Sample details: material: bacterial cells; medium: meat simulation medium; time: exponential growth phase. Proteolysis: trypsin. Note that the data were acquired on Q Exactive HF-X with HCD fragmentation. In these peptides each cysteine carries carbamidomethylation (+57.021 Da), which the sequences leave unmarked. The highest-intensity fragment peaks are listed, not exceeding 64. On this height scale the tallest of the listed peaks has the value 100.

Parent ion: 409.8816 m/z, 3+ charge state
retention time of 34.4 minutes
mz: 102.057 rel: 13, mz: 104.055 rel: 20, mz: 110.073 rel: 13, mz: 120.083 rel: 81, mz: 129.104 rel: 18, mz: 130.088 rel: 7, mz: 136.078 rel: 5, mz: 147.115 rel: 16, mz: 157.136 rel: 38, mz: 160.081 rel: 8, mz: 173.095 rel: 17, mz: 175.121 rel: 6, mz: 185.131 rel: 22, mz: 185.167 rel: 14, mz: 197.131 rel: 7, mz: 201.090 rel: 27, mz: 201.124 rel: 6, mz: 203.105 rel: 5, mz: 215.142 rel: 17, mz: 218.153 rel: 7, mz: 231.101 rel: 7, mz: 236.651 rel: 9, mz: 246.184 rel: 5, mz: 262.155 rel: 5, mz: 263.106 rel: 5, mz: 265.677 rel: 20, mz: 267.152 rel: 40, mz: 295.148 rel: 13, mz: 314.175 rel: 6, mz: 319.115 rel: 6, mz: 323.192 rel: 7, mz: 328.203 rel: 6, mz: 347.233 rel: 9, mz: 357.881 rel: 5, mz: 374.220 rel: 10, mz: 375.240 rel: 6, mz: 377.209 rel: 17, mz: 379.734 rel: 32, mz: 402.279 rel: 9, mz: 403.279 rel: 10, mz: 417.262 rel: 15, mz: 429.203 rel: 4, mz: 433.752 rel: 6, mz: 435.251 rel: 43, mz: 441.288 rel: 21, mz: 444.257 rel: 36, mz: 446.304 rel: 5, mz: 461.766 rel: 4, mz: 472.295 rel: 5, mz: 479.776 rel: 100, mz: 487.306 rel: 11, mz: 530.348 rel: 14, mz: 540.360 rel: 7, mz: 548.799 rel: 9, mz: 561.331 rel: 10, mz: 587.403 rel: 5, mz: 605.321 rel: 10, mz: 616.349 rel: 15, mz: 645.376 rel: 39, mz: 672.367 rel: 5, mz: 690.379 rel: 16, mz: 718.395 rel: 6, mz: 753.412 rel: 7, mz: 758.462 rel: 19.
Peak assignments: 175.12 is y1 +R, 374.22 is y4 +AGA, 487.31 is y5 +I, 616.35 is y6 +E, 753.41 is y7 +H, 377.21 is y7²⁺, 433.75 is y8²⁺ +L, 548.80 is y10²⁺ +TE, 102.06 is imm E, 104.06 is imm M, 110.07 is imm H
Proposed peptides:
1. MTELHEIAGAR (confidence 90%)
Monoisotopic mass: 1226.6078 Da
Precursor error: +12.4 ppm
Measured neutral mass: 1226.623 Da
Termini: one end was not made by the enzyme
Residues whose order the peaks leave open: T2-E3, A8-A10